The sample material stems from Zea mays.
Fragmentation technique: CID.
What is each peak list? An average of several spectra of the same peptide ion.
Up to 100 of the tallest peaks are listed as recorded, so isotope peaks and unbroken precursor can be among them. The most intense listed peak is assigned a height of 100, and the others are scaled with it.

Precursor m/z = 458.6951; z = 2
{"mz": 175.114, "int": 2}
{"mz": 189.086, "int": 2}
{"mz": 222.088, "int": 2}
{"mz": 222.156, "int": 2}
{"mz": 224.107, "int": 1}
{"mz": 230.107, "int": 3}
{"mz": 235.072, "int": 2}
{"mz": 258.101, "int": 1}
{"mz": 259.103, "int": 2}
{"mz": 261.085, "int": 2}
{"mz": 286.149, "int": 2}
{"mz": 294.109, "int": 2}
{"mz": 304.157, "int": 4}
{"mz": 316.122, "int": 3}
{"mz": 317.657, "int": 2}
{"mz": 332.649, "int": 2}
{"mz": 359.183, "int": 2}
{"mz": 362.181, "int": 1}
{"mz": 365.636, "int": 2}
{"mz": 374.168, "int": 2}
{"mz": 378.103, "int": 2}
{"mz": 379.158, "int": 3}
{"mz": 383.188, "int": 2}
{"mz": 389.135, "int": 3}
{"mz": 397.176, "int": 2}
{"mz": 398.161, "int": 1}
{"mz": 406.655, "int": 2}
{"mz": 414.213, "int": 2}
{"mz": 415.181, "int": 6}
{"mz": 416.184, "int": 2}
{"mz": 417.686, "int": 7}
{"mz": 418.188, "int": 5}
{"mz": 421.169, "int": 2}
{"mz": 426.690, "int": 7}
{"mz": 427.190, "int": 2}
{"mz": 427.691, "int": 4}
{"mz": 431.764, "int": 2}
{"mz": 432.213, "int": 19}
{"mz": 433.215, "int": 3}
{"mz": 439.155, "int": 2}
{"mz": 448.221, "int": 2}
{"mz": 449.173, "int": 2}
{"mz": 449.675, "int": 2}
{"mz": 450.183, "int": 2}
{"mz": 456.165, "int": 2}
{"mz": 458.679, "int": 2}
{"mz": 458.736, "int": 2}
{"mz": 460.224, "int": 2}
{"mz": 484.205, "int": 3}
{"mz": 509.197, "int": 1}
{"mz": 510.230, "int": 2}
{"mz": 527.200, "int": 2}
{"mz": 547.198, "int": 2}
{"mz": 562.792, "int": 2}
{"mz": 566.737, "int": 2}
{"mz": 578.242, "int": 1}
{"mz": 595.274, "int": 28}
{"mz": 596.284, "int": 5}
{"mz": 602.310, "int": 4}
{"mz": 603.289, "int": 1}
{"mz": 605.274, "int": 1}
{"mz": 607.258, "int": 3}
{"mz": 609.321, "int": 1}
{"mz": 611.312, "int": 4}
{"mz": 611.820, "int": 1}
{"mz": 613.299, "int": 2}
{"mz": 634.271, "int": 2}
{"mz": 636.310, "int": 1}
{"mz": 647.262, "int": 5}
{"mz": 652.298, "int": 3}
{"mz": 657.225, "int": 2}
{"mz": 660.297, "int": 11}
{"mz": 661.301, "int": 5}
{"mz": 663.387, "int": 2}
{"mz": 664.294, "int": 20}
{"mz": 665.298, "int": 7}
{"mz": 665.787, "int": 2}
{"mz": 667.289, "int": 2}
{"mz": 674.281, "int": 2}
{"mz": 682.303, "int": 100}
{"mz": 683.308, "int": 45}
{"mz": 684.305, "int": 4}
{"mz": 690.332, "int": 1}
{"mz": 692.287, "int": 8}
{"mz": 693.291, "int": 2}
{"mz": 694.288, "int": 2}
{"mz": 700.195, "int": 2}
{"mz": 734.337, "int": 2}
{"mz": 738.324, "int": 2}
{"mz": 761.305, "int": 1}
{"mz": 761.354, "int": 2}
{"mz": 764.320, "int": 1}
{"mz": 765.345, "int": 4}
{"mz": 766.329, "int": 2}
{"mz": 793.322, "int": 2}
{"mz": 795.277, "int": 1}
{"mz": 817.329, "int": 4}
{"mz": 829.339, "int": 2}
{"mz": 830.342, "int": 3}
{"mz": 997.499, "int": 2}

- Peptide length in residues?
  Residues: 7.

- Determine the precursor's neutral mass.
  The expression (m/z − 1.00728) × 2 evaluates to 915.376 Da.

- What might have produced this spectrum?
  SM(ox)SYQER
Confidence: 99%

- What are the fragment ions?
  175.114 -> y1 +R, 304.157 -> y2 +E, 432.213 -> y3 +Q, 595.274 -> y4 +Y, 682.303 -> y5 +S, 829.339 -> y6 +M(ox), 235.072 -> b2 +SM(ox), 286.149 -> y2-H2O, 578.242 -> y4-NH3, 664.294 -> y5-H2O, 332.649 -> y5-H2O++, 765.345 -> y6-CH4SO, 406.655 -> y6-NH3++, 258.101 -> b3-CH4SO, 421.169 -> b4-CH4SO, 294.109 -> a3, 426.690 -> precursor-CH4SO++, 379.158 -> int SYQ, 427.190 -> precursor-CH4SO++ isotope, 433.215 -> y3 isotope, 596.284 -> y4 isotope, 665.298 -> y5-H2O isotope, 683.308 -> y5 isotope, 684.305 -> y5 2nd isotope